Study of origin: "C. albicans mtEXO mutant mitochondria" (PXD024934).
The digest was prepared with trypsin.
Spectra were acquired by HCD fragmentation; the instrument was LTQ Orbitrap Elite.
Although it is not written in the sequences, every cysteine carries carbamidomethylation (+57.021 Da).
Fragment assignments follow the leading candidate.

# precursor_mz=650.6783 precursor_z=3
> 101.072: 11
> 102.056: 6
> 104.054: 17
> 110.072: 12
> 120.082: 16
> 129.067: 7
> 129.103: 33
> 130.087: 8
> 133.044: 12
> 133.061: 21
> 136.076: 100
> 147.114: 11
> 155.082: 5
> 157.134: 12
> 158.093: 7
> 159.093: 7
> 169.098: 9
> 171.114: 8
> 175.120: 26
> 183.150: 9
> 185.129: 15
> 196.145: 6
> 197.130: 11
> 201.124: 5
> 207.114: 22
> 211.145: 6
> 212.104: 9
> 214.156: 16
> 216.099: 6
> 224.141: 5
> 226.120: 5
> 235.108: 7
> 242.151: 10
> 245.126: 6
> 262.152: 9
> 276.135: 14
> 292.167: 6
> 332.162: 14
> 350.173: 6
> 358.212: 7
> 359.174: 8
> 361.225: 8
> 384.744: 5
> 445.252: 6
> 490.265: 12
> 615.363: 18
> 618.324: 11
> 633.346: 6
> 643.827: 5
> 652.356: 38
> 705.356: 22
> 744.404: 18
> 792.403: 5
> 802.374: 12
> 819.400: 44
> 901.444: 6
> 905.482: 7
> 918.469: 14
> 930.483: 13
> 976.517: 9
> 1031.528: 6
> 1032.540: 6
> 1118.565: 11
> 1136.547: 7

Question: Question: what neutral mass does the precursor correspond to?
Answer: Multiplying (m/z − 1.00728) by 3 gives a neutral mass of 1949.013 Da.

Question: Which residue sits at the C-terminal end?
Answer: R (arginine).

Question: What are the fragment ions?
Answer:
175.12 → y1 +R
262.15 → y2 +S
361.23 → y3 +V
490.27 → y4 +E
618.32 → y5 +Q
705.36 → y6 +S
819.40 → y7 +N
918.47 → y8 +V
1136.55 → y10 +SM
242.15 → b2 +QI
158.09 → y1-NH3
245.13 → y2-NH3
802.37 → y7-NH3
901.44 → y8-NH3
224.14 → b2-H2O
101.07 → a1
214.16 → a2
157.13 → int(AI-CO)
169.10 → int(PA)
185.13 → int(AI)
201.12 → int(IS)
216.10 → int(SQ)
292.17 → int(YK)
102.06 → imm E
104.05 → imm M
136.08 → imm Y

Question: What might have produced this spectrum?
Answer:
  QIYKPAISMVNSQEVSR, very strong, 99%

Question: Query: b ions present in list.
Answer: b2.

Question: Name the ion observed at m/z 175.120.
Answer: The peak at m/z 175.120 is y1: the last residue (R), charge 1+.

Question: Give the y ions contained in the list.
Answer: y1, y2, y3, y4, y5, y6, y7, y8 and y10.

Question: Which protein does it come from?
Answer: 3,2-trans-enoyl-CoA isomerase (CAALFM_CR08670CA, Q5A320), residues 225 to 241.